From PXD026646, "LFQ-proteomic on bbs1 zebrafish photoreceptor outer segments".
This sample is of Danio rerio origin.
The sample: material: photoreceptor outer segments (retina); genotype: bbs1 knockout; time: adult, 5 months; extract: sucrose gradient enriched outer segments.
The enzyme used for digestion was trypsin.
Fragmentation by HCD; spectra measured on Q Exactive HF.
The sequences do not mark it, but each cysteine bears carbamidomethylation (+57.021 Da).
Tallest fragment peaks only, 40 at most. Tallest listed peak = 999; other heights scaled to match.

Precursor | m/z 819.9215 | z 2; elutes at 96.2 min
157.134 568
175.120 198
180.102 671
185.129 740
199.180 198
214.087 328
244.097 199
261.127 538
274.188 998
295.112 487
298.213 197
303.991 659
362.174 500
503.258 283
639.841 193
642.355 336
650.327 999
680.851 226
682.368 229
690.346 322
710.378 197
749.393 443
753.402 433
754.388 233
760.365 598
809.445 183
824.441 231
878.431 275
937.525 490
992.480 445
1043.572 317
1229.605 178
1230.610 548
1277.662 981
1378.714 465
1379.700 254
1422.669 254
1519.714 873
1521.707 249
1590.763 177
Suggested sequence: LM[Oxidation]TPEEIVTYIADK
Confidence: 0.90
Competing matches: none found
Modified residues: oxidation on M2 | Formula: C73H119N15O25S | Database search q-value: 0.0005
Identified fragments: y11 (1277.662), b2 (261.127), b3 (362.174), y12 (1378.714), y12-H2O(2+) (680.851), y6 (710.378), y7 (809.445)